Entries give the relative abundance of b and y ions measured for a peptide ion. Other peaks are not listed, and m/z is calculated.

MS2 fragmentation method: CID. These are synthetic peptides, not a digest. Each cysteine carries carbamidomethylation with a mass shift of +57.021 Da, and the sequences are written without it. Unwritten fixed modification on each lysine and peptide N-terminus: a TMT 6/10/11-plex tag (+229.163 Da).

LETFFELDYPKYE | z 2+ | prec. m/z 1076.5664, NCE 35
343.254 4 b1
472.297 11 b2
573.345 11 b3
668.382 4 y3
720.413 16 b4
765.434 48 y4
840.922 2 y11^2
867.481 17 b5
921.508 27 b11^2
928.498 100 y5
996.524 33 b6
1003.040 16 b12^2
1043.525 16 y6
1109.608 14 b7
1156.609 17 y7
1224.635 100 b8
1285.651 12 y8
1387.698 19 b9
1432.720 14 y9
1579.788 5 y10
1680.836 7 y11
1809.878 4 y12

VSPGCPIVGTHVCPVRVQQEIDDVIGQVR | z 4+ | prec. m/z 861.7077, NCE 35
329.239 5 b1
402.246 1 y3
416.271 9 b2
459.267 4 y4
513.323 1 b3
552.301 1 y14^3
570.345 8 b4
572.352 8 y5
617.674 2 y16^3
636.333 2 y11^2
649.348 5 b16^3
667.858 14 b11^2
671.018 2 y17^3
671.420 28 y6
682.371 3 b17^3
700.362 2 y12^2
704.041 5 y18^3
717.392 10 b12^2
725.057 3 b18^3
730.376 53 b5
749.897 18 y13^2
767.743 10 b19^3
783.409 10 y20^3
786.447 29 y7
797.408 21 b13^2
802.417 8 y21^3
810.758 25 b20^3
827.428 7 b6
835.439 18 y22^3
845.934 22 b14^2
848.452 6 b21^3
877.481 2 y15^2
886.795 10 b22^3
895.468 4 b15^2
901.474 14 y8
905.485 6 y24^3
925.137 34 b23^3
926.008 38 y16^2
940.512 22 b7
958.160 14 b24^3
958.829 14 y25^3
973.519 4 b16^2
977.836 7 y26^3
995.854 6 b25^3
1006.023 100 y17^2
1010.187 11 y27^3
1014.558 12 y9
1023.053 12 b17^2
1039.581 33 b8
1055.557 82 y18^2
1057.548 8 b27^3
1087.082 3 b18^2
1090.571 7 b28^3
1096.602 16 b9
1124.087 40 y19^2
1143.600 5 y10
1151.111 2 b19^2
1174.611 15 y20^2
1197.650 15 b10
1203.121 75 y21^2
1215.633 2 b20^2
1252.656 37 y22^2
1271.659 2 y11
1309.198 1 y23^2
1357.724 10 y24^2
1399.718 1 y12
1498.786 1 y13

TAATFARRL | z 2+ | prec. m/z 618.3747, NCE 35
288.203 4 y2
331.218 3 b1
402.255 3 b2
473.292 3 b3
474.777 6 b7^2
515.341 2 y4
552.827 100 b8^2
574.340 5 b4
662.410 1 y5
721.408 4 b5
792.445 5 b6
834.494 1 y7
905.532 4 y8
948.546 11 b7